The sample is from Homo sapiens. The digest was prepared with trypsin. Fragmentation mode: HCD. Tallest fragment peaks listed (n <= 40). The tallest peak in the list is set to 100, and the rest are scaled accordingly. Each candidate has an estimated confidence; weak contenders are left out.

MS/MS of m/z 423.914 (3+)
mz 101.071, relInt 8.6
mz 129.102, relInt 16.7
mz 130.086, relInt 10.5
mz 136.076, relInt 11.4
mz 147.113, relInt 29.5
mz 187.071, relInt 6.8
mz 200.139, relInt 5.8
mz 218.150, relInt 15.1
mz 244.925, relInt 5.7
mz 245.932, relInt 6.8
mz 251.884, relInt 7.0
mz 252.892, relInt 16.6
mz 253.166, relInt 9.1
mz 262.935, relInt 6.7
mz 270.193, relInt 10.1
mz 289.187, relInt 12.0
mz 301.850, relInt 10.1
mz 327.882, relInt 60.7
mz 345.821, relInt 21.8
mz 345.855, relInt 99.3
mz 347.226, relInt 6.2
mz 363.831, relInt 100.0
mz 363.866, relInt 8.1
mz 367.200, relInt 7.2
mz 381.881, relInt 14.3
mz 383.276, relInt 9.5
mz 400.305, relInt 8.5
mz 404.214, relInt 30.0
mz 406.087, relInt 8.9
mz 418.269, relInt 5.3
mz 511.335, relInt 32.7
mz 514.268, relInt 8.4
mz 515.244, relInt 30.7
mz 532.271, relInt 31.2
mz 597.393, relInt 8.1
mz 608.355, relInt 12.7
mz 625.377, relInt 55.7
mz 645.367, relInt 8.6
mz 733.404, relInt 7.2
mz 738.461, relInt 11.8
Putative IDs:
1. IRLQNLQDAAK (very strong)
Modified residues: none; Molecular formula: C54H96N18O17; Intensity explained: 44%; Protein match: Nesprin-1 (SYNE1, Q8NF91); Taxon: Homo sapiens; Measured neutral mass: 1268.720 Da; Residues whose order the peaks leave open: I1-R2
Fragment ions: 101.071 (Imm-Q), 129.102 (y1-H2O), 130.086 (y1-NH3), 147.113 (y1), 187.071 (int(DA)), 200.139 (y2-H2O), 218.150 (y2), 253.166 (b2-NH3), 270.193 (b2), 289.187 (y3), 383.276 (b3), 404.214 (y4), 511.335 (b4), 515.244 (y5-NH3), 532.271 (y5), 608.355 (b5-NH3), 625.377 (b5), 738.461 (b6)